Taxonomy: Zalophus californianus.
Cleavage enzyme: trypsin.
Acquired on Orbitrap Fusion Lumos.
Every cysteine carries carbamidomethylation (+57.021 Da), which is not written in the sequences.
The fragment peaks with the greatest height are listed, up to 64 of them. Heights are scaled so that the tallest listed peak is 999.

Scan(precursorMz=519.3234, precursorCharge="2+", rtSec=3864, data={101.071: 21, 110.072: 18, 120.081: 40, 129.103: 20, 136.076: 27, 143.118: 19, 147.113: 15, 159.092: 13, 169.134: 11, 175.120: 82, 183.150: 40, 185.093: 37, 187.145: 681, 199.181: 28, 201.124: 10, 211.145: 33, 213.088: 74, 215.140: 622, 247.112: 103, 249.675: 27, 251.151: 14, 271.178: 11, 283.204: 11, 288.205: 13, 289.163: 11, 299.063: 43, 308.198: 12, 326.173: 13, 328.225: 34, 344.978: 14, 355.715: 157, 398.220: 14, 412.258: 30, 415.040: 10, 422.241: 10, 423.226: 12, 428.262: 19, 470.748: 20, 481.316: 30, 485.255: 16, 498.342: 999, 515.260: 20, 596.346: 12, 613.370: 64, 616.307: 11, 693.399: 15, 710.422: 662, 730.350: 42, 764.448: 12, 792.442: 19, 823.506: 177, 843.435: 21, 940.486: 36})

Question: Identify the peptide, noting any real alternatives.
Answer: TLLPDPLLR (high, 99%)

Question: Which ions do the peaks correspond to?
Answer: [(175.12, "y1"), (183.15, "internal LP-CO"), (185.09, "internal PD-CO"), (187.15, "a2"), (211.15, "internal LP"), (213.09, "internal PD"), (215.14, "b2"), (249.68, "y4(2+)"), (271.18, "y2-NH3"), (288.21, "y2"), (326.17, "internal LPD"), (328.23, "b3"), (355.72, "y6(2+)"), (412.26, "y7(2+)"), (423.23, "internal LPDP"), (481.32, "y4-NH3"), (498.34, "y4"), (596.35, "y5-NH3"), (613.37, "y5"), (693.40, "y6-NH3"), (710.42, "y6"), (823.51, "y7")]

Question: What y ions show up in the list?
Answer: y1, y2, y4, y5, y6 and y7.

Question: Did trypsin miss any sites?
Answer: No site was missed.

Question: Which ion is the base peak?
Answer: The peak at m/z 498.342 is the ion y4, which here means the last 4 residues (PLLR), charge 1+.

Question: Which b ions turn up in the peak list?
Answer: b2 and b3.